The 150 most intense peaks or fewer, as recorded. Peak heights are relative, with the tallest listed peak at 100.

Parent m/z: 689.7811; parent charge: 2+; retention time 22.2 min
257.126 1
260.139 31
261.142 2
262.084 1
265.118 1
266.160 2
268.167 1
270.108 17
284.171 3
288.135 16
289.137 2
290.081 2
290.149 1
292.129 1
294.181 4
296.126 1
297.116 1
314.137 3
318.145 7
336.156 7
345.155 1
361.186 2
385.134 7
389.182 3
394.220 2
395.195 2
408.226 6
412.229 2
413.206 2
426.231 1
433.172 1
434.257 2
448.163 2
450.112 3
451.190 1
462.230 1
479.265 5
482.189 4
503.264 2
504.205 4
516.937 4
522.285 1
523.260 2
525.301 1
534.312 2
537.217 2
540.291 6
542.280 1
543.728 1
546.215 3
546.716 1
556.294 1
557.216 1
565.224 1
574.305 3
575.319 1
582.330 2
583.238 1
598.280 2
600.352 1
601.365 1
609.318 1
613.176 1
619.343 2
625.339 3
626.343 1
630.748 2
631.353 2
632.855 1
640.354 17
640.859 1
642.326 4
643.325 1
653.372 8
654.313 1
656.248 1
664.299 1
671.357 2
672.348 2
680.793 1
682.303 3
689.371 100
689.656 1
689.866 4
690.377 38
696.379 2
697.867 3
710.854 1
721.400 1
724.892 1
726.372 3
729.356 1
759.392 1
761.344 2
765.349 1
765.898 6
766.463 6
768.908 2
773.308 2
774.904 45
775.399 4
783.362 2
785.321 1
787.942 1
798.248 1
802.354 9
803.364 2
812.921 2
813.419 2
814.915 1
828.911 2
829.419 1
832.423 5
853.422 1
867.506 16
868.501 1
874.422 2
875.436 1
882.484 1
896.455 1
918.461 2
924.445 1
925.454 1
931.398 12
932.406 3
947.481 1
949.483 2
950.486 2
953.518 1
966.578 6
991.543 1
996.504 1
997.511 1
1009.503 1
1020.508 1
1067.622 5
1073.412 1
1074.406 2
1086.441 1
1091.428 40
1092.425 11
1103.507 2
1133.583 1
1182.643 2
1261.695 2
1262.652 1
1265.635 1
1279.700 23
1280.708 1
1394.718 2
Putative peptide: TWC(+57.02)EC(+57.02)YANFK, 0.99
Calculated monoisotopic mass: 1377.5482 Da
Share of listed intensity explained: 25%
Bonds covered: 7 of 9
Observed mass: 1377.548 Da
Specificity: one end was not made by the enzyme
Labelled peaks:
294.181	y2
408.226	y3
479.265	y4
642.326	y5
802.354	y6
931.398	y7
1091.428	y8
546.215	y8(2+)
288.135	b2
448.163	b3
462.230	y4-NH3
785.321	y6-NH3
1073.412	y8-H2O
1074.406	y8-NH3
537.217	y8-H2O(2+)
630.748	y9-NH3(2+)
260.139	a2
450.112	internal C(+57.02)EC(+57.02)
613.176	internal C(+57.02)EC(+57.02)Y
261.142	a2 isotope
289.137	b2 isotope
546.716	y8(2+) isotope
643.325	y5 isotope
803.364	y6 isotope
932.406	y7 isotope
1092.425	y8 isotope

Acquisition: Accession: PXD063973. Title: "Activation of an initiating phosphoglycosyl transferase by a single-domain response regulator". Derived from Myxococcus xanthus DK 1622. Experimental condition: strain: DK1622 background; material: cells. Digestion enzyme: trypsin. The measurements used Orbitrap Exploris 480 as the mass spectrometer and HCD for fragmentation.